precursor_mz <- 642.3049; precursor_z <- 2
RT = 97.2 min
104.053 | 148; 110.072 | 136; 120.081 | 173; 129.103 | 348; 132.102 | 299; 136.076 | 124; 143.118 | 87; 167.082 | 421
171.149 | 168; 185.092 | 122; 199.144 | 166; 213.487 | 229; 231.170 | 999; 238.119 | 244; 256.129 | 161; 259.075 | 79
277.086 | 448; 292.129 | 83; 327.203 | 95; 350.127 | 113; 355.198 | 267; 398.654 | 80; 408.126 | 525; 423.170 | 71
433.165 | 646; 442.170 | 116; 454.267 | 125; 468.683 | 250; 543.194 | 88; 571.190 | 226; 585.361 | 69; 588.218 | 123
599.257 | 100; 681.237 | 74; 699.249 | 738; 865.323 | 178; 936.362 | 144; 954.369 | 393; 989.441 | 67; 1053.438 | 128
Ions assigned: 132.102 -> y1, 231.170 -> y2, 585.361 -> y6, 277.086 -> b2, 408.126 -> b3, 571.190 -> b4, 699.249 -> b5, 954.369 -> b8, 1053.438 -> b9, 259.075 -> b2-18, 681.237 -> b5-18, 865.323 -> b7-18, 936.362 -> b8-18, 989.441 -> b9-64, 543.194 -> a4, 167.082 -> int(PS-18), 171.149 -> int(VV-28), 185.092 -> int(PS), 199.144 -> int(VV), 238.119 -> int(PSA-18), 256.129 -> int(PSA), 292.129 -> int(YQ), 355.198 -> int(PSAV), 423.170 -> int(MYQ), 454.267 -> int(PSAVV), 104.053 -> M immonium, 136.076 -> Y immonium
Best match: M(ox)EMYQPSAVVL
Estimated confidence: 0.99
Modified residues: oxidation on M1 | Formula: C56H90N12O18S2 | Precursor error: +1.2 ppm | Intensity explained: 72% | Bond coverage: 7 of 10 | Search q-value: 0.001 | Taxon: Homo sapiens | Order taken from the database: M1-E2, P6-A8

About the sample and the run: Organism(s): Homo sapiens. Sample details: strain: HAP1; material: cultured cells; extract: HLA class I immunopeptides (W6/32 immunoprecipitation). The samples were not digested with a protease. The peptide ions were fragmented by HCD; the mass spectrometer was Q Exactive HF.